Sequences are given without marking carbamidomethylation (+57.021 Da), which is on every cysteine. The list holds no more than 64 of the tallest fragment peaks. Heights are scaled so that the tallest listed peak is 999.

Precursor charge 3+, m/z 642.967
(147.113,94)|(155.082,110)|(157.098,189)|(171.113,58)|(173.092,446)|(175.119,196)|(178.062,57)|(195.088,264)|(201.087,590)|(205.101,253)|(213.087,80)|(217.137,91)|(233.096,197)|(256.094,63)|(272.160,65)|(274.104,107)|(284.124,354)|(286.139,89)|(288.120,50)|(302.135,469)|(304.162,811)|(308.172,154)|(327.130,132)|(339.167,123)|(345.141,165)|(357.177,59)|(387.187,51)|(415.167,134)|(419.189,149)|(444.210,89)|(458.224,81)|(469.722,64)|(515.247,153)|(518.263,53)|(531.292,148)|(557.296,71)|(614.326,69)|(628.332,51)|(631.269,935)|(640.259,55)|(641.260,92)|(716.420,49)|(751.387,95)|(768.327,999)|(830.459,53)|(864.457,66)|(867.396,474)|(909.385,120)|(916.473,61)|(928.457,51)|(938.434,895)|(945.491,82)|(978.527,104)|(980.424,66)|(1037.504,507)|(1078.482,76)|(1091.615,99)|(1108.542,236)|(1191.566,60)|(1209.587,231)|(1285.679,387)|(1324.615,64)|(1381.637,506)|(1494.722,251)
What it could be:
1. AETMLGDTAVAVHPDDER: 0.99
Modified residues: none | Molecular formula: C79H127N23O31S | Theoretical neutral mass: 1925.8789 Da | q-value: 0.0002 | Taxon: Streptomyces rimosus | Residues the ladder does not order: A1-E2, P14-D15
Ion assignments: 171.11 [int. LG] | 173.09 [a(2)] | 175.12 [y(1)] | 201.09 [b(2)] | 205.10 [int. TM-CO] | 213.09 [int. PD] | 233.10 [int. TM] | 256.09 [int. GDT-H2O] | 272.16 [int. TAV] | 274.10 [int. GDT] | 284.12 [b(3)-H2O] | 286.14 [int. LGD] | 288.12 [int. DTA] | 302.14 [b(3)] | 304.16 [y(2)] | 308.17 [int. AVH] | 345.14 [int. GDTA] | 387.19 [int. LGDT] | 415.17 [b(4)-H2O] | 419.19 [y(3)] | 469.72 [y(8)(2+)] | 631.27 [y(5)] | 768.33 [y(6)] | 867.40 [y(7)] | 938.43 [y(8)] | 1037.50 [y(9)] | 1108.54 [y(10)] | 1209.59 [y(11)] | 1324.62 [y(12)] | 1381.64 [y(13)] | 1494.72 [y(14)]

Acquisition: Source species: Streptomyces rimosus subsp. rimosus. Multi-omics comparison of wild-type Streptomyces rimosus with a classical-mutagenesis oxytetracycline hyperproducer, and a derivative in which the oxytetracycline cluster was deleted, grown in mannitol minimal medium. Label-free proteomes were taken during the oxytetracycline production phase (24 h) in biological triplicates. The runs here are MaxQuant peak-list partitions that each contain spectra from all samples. Sample conditions: material: cells. Protease: trypsin. Source instrument: Q Exactive HF. Charge deconvolution was applied to those fragments whose charge was readable.